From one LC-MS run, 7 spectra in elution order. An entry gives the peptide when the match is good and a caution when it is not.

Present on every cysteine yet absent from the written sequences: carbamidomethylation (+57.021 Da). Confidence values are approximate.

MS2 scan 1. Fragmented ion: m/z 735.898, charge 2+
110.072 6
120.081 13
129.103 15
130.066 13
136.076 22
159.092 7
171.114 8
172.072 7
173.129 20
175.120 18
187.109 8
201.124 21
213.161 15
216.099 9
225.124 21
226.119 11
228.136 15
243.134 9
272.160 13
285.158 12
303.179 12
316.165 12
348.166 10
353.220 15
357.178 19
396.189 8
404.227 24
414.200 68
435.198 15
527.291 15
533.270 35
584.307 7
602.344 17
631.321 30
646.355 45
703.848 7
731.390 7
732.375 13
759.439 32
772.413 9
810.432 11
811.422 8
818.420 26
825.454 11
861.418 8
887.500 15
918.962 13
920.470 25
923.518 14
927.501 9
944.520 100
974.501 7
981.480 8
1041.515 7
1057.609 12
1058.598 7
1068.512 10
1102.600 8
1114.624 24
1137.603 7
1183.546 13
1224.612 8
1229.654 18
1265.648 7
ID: (+42.01)-SINGLGQILETQR
Probability correct: 99%
Competing matches: none in contention
Modified residues: acetylation on the N-terminus | Share of listed intensity explained: 49% | Bond coverage: 11 of 12 | Precursor neutral mass: 1469.781 Da | Residues whose order the peaks leave open: S1-I2
Interpreted peaks:
y1: 175.120
y2: 303.179
y3: 404.227
y4: 533.270
y5: 646.355
y6: 759.439
y7: 887.500
y8: 944.520
y9: 1057.609
y10: 1114.624
b2: 243.134
b3: 357.178
b4: 414.200
b6: 584.307
b8: 825.454
y8-NH3: 927.501
b2-H2O: 225.124
b4-H2O: 396.189
int GL: 171.114
int NG: 172.072
int IN: 228.136
int ING: 285.158

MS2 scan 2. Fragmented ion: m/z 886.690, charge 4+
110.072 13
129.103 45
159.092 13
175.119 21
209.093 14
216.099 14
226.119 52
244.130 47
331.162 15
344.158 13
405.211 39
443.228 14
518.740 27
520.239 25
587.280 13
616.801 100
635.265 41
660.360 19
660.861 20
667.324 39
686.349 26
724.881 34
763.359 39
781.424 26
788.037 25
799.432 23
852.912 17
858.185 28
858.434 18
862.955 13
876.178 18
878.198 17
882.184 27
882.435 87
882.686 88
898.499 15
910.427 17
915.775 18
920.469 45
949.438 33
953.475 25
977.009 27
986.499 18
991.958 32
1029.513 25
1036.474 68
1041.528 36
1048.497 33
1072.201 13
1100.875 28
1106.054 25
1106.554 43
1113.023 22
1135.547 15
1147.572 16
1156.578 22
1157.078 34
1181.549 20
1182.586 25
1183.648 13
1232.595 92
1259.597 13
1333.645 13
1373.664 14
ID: DKSQQVIVQGVHELYDLEETPVSWKDDTER
Probability correct: 98%
Competing matches: none in contention
Modified residues: none | Share of listed intensity explained: 88% | Bond coverage: 25 of 29 | Precursor neutral mass: 3542.731 Da | Residues whose order the peaks leave open: D1-K2, G10-V11, T28-E29
Interpreted peaks:
y1: 175.119
y3: 405.211
y4: 520.239
y5: 635.265
y6: 763.359
y7: 949.438
y8: 1036.474
y8²⁺: 518.740
y9: 1135.547
y10: 1232.595
y10²⁺: 616.801
y11: 1333.645
y11²⁺: 667.324
y14²⁺: 852.912
y15²⁺: 910.427
y16²⁺: 991.958
y17²⁺: 1048.497
y18²⁺: 1113.023
y19²⁺: 1181.549
y19³⁺: 788.037
y21²⁺: 1259.597
y23³⁺: 915.775
y24³⁺: 953.475
y25³⁺: 986.499
y28³⁺: 1100.875
b2: 244.130
b3: 331.162
b5: 587.280
b6: 686.349
b7: 799.432
b8: 898.499
b12²⁺: 660.360
b13²⁺: 724.881
b14²⁺: 781.424
b15²⁺: 862.955
b16²⁺: 920.469
b17²⁺: 977.009
b18²⁺: 1041.528
b19²⁺: 1106.054
b20²⁺: 1156.578
b2-H2O: 226.119
b20-H2O²⁺: 1147.572
p-H2O⁴⁺: 882.184
p-NH3⁴⁺: 882.435
int SQ: 216.099
int SQQ: 344.158
int SQQV: 443.228
H immonium: 110.072
W immonium: 159.092
b12²⁺ 13C: 660.861
p-NH3⁴⁺ 13C: 882.686
b19²⁺ 13C: 1106.554
b20²⁺ 13C: 1157.078

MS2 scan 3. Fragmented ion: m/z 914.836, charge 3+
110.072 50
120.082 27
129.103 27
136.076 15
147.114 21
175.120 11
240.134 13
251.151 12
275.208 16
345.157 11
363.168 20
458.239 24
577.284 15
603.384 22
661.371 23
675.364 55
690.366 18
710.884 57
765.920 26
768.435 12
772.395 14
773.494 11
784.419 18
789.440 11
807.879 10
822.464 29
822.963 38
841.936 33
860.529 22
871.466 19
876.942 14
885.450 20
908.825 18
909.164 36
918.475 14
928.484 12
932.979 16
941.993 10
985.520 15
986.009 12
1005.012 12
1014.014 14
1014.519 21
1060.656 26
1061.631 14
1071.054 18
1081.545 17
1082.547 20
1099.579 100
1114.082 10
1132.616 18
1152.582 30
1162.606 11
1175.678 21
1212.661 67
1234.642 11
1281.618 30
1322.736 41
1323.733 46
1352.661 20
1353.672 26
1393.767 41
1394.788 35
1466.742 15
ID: SRVDLSNVLDLHAFDSLSGISLQKK
Probability correct: 99%
Competing matches: none in contention
Modified residues: none | Share of listed intensity explained: 71% | Bond coverage: 17 of 24 | Precursor neutral mass: 2741.486 Da | Residues whose order the peaks leave open: S1-D4, L5-N7, L9-D10, L22-Q23
Interpreted peaks:
y1: 147.114
y2: 275.208
y5: 603.384
y7: 773.494
y8: 860.529
y10: 1060.656
y11: 1175.678
y12: 1322.736
y13: 1393.767
y14²⁺: 765.920
y15²⁺: 822.464
b4: 458.239
b7: 772.395
b8: 871.466
b10: 1099.579
b11: 1212.661
b12²⁺: 675.364
b13²⁺: 710.884
b14²⁺: 784.419
b15²⁺: 841.936
b16²⁺: 885.450
b17²⁺: 941.993
b18²⁺: 985.520
b19²⁺: 1014.014
b21²⁺: 1114.082
b23²⁺: 1234.642
y1-H2O: 129.103
b10-NH3: 1082.547
b16-NH3²⁺: 876.942
b17-H2O²⁺: 932.979
b19-H2O²⁺: 1005.012
p-H2O³⁺: 908.825
p-NH3³⁺: 909.164
int LH: 251.151
H immonium: 110.072
F immonium: 120.082
y15²⁺ 13C: 822.963
b19²⁺ 13C: 1014.519
y12 13C: 1323.733

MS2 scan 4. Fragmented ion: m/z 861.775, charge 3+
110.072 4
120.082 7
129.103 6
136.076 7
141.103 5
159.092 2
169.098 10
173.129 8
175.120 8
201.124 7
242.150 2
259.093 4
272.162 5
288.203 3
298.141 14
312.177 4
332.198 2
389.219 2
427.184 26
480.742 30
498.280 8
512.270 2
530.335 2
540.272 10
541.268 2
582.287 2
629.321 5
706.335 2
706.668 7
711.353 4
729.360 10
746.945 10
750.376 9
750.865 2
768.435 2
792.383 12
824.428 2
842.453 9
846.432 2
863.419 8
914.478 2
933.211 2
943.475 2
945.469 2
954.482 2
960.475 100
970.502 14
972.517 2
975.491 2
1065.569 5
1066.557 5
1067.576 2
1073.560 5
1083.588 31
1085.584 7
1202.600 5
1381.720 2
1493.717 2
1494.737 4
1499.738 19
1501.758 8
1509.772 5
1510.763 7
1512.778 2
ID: LGPDGAAFLQIPAEEIPAYMSVHR via the M+1 peak
Probability correct: 90%
Competing matches: none in contention
Modified residues: none | Share of listed intensity explained: 78% | Bond coverage: 13 of 23 | Precursor neutral mass: 2582.303 Da (M+1 peak) | Residues whose order the peaks leave open: L1-A7, L9-Q10, P12-E14, S21-V22
Interpreted peaks:
y1: 175.120
y2: 312.177
y4: 498.280
y5: 629.321
y6: 792.383
y7: 863.419
y8: 960.475
y8²⁺: 480.742
y9: 1073.560
y10: 1202.600
y13: 1499.738
y13²⁺: 750.376
b7: 582.287
b8: 729.360
b10: 970.502
b11: 1083.588
b15: 1509.772
b8-H2O: 711.353
b9-H2O: 824.428
b11-H2O: 1065.569
b11-NH3: 1066.557
int PA-CO: 141.103
int PA: 169.098
int LQ: 242.150
int EE: 259.093
int PAE: 298.141
int AFL: 332.198
int FLQ: 389.219
int PAEE: 427.184
int PAEEI: 540.272
H immonium: 110.072
F immonium: 120.082
Y immonium: 136.076
b15 13C: 1510.763

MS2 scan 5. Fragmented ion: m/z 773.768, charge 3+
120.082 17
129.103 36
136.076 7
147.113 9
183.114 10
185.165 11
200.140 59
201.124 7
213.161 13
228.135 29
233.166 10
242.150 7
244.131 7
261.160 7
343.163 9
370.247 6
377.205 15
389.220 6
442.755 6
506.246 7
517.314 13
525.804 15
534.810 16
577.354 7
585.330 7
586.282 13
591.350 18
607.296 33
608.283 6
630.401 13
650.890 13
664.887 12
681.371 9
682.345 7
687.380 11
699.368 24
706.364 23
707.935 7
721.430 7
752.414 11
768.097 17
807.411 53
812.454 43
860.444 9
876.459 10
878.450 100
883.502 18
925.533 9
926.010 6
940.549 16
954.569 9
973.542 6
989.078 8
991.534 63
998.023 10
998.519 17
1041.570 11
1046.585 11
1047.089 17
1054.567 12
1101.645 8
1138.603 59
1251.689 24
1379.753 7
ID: NLDKDILKQLFIATVTETEK
Probability correct: 99%
Competing matches: none in contention
Modified residues: none | Share of listed intensity explained: 79% | Bond coverage: 16 of 19 | Precursor neutral mass: 2318.282 Da | Residues whose order the peaks leave open: N1-L2, K4-D5, T18-E19
Interpreted peaks:
y1: 147.113
y3: 377.205
y4: 506.246
y5: 607.296
y6: 706.364
y7: 807.411
y8: 878.450
y9: 991.534
y10: 1138.603
y11: 1251.689
y12: 1379.753
y17²⁺: 989.078
y18²⁺: 1046.585
b2: 228.135
b3: 343.163
b5: 586.282
b6: 699.368
b7: 812.454
b8: 940.549
b9²⁺: 534.810
b10²⁺: 591.350
b11²⁺: 664.887
b12²⁺: 721.430
y1-H2O: 129.103
y8-H2O: 860.444
y12-H2O²⁺: 681.371
b6-NH3: 682.345
b9-H2O²⁺: 525.804
a2: 200.140
p-NH3³⁺: 768.097
int TV-H2O: 183.114
int TV: 201.124
int LF-CO: 233.166
int QL: 242.150
int DK: 244.131
int LF: 261.160
int LKQ: 370.247
int QLF: 389.220
int KQLF: 517.314
F immonium: 120.082
y18²⁺ 13C: 1047.089

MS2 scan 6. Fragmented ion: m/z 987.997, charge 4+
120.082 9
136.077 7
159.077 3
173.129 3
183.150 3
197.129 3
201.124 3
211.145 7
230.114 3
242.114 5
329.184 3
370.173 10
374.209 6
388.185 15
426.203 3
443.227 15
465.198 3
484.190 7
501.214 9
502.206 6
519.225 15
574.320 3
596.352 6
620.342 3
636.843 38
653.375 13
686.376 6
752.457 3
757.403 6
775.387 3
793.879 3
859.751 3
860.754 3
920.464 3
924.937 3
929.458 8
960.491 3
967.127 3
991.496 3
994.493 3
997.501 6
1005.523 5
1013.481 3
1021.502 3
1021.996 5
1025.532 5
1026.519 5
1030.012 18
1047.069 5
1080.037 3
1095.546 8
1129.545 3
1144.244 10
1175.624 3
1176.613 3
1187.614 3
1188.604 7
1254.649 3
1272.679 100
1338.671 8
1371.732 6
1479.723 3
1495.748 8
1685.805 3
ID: TGTQMPIYVTGITNHQNPFSFGNAVPGLTFHWSVTK via the M+1 peak
Probability correct: 45%
Competing matches: TGTQMPIYVTGITN(+0.98)HQNPFSFGNAVPGLTFHWSVTK, 15%; TGTQMPIYVTGITNHQN(+0.98)PFSFGNAVPGLTFHWSVTK, 15%; TGTQMPIYVTGITNHQ(+0.98)NPFSFGNAVPGLTFHWSVTK, 10%
Precursor neutral mass: 3947.959 Da (M+1 peak)
Interpreted peaks for the leading candidate:
y5: 620.342
y6: 757.403
y8: 1005.523
y10: 1175.624
y11: 1272.679
y11²⁺: 636.843
y12²⁺: 686.376
b2: 159.077
b4: 388.185
b5: 519.225
b9: 991.496
b3-H2O: 242.114
b4-H2O: 370.173
b5-H2O: 501.214
int VT-CO: 173.129
int PI-CO: 183.150
int VP: 197.129
int VT: 201.124
int PI: 211.145
int TQ: 230.114
int ITN: 329.184
int PIY: 374.209
F immonium: 120.082
Y immonium: 136.077

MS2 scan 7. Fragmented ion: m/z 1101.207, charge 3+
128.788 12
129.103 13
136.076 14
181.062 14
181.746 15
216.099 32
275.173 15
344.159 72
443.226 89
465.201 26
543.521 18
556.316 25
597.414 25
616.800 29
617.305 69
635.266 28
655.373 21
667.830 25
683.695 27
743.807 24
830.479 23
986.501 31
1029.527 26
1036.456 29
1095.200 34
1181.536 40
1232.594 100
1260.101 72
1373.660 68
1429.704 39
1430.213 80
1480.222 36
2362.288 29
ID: SQQVIVQGVHELYDLEETPVSWKDDTER via the M+1 peak
Probability correct: 60%
Competing matches: SQQVIVQ(+0.98)GVHELYDLEETPVSWKDDTER, 25%
Precursor neutral mass: 3300.599 Da (M+1 peak)
Interpreted peaks for the leading candidate:
y5: 635.266
y8: 1036.456
y10: 1232.594
y10²⁺: 616.800
y19²⁺: 1181.536
y24²⁺: 1429.704
b2: 216.099
b3: 344.159
b4: 443.226
b5: 556.316
b6: 655.373
p-NH3³⁺: 1095.200
Y immonium: 136.076
y10²⁺ 13C: 617.305
y24²⁺ 13C: 1430.213

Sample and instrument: Taxon: Homo sapiens. Proteolysis: trypsin. Method used for fragmentation: HCD.